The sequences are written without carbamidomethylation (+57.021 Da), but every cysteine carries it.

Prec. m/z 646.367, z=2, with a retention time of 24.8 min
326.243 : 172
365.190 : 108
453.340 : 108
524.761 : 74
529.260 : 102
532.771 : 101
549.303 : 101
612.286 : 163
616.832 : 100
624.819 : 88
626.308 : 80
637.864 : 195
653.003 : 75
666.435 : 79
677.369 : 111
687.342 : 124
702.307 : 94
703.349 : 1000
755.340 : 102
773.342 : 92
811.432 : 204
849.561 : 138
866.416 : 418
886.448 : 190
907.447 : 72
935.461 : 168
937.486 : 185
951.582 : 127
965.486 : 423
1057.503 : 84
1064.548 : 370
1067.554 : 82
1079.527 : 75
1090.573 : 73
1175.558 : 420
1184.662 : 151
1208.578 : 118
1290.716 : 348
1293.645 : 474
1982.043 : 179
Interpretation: HNIFNPPIIAR (about even, 60%)
Neutral mass: 1290.719 Da
Identified fragments:
- precursor-17(2+), 637.864
- b_3, 365.190
- b_5, 626.308
- y_6, 666.435

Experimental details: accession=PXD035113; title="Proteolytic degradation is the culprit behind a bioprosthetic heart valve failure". This sample is of Homo sapiens origin. The peptides come from proteins digested with trypsin. MS instrument: maXis.